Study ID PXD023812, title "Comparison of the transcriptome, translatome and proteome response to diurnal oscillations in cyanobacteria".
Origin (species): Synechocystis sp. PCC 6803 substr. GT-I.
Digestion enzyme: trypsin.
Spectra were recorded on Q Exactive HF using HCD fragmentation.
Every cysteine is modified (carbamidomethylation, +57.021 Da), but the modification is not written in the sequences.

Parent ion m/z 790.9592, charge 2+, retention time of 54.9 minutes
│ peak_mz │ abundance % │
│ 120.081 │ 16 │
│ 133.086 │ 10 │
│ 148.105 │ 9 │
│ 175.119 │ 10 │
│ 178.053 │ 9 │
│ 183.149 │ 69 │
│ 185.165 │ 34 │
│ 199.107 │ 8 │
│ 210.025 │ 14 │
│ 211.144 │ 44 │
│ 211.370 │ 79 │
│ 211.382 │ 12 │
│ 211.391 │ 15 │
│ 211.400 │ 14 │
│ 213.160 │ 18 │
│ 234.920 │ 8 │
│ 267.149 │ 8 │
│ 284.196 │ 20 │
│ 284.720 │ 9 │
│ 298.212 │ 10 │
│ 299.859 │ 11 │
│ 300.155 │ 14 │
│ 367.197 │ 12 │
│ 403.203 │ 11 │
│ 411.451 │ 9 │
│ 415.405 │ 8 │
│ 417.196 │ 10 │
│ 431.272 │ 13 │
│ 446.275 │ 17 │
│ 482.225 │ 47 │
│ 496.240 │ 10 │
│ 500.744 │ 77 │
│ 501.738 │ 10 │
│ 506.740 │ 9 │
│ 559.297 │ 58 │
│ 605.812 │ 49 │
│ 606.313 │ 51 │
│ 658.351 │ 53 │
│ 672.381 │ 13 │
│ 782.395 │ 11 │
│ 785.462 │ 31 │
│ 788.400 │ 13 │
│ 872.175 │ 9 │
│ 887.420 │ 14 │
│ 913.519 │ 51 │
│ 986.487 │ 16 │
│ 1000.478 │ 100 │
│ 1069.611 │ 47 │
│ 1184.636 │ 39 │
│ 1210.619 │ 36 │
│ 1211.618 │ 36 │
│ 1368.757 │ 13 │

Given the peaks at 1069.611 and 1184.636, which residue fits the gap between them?
Spacing 115.025 -> aspartate (D), residue mass 115.027.

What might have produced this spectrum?
VLALDGVQLIGVNNR (prob. 0.99)

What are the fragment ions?
175.12 -> y1, 403.20 -> y3, 559.30 -> y5, 672.38 -> y6, 785.46 -> y7, 913.52 -> y8, 1069.61 -> y10, 1184.64 -> y11, 1368.76 -> y13, 213.16 -> b2, 284.20 -> b3, 185.17 -> a2, 298.21 -> internal LAL, 300.16 -> internal ALD

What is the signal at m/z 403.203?
At m/z 403.203 the ion is y3, which denotes the last 3 residues (NNR), charge 1+.

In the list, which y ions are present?
y1, y3, y5, y6, y7, y8, y10, y11 and y13.